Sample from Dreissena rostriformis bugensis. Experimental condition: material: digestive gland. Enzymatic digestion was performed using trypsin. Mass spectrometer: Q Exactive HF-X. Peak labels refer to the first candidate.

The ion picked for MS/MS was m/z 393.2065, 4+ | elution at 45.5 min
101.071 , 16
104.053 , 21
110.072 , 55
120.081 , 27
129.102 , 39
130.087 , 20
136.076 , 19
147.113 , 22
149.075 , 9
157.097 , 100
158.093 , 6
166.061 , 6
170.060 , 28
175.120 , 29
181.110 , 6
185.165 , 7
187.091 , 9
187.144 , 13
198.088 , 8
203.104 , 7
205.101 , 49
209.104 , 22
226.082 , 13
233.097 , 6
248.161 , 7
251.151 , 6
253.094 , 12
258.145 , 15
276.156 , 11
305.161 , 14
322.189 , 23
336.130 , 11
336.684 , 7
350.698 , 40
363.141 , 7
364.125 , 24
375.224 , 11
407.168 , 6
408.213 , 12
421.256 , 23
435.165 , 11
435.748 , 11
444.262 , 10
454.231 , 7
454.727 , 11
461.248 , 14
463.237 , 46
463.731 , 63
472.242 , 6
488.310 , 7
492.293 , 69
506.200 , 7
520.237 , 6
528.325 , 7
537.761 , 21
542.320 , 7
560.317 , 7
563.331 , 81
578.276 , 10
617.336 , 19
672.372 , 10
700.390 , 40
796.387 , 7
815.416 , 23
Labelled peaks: {"Imm-H": 110.072, "Imm-F": 120.081, "y(1)-H2O": 129.102, "y(1)-NH3": 130.087, "y(1)": 147.113, "a(2)": 187.144, "y(2)": 248.161, "y(5)": 578.276, "y(7)": 796.387}
Sequence: ITTIHAHAFDTNTK (0.90)
PTMs: none; Formula: C69H108N20O22; Calculated monoisotopic mass: 1568.7947 Da; Precursor mass error: +1.4 ppm; Intensity explained: 16%; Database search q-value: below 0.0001; Protein match: Uncharacterized protein (DPMN_129634, A0A9D4H316)